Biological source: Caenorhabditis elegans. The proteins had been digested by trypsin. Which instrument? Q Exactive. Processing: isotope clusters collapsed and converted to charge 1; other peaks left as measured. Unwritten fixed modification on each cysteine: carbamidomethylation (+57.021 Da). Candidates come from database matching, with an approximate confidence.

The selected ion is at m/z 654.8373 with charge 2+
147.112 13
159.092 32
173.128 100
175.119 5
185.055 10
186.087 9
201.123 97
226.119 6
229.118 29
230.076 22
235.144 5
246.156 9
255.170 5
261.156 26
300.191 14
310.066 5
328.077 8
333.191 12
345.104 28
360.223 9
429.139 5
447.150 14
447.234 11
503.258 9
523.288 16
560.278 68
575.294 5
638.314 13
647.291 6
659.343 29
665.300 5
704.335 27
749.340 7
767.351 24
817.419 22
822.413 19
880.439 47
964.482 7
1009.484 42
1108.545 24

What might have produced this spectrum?
SLVEIEDYVNK
Match confidence: 99%
Next best: none in contention

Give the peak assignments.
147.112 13 y1
159.092 32 ?
173.128 100 a2
175.119 5 ?
185.055 10 ?
186.087 9 ?
201.123 97 b2
226.119 6 ?
229.118 29 int. VE
230.076 22 ?
235.144 5 ?
246.156 9 ?
255.170 5 ?
261.156 26 y2
300.191 14 b3
310.066 5 ?
328.077 8 ?
333.191 12 ?
345.104 28 ?
360.223 9 y3
429.139 5 ?
447.150 14 ?
447.234 11 ?
503.258 9 ?
523.288 16 y4
560.278 68 ?
575.294 5 ?
638.314 13 y5
647.291 6 ?
659.343 29 ?
665.300 5 ?
704.335 27 ?
749.340 7 y6-H2O
767.351 24 y6
817.419 22 ?
822.413 19 ?
880.439 47 y7
964.482 7 ?
1009.484 42 y8
1108.545 24 y9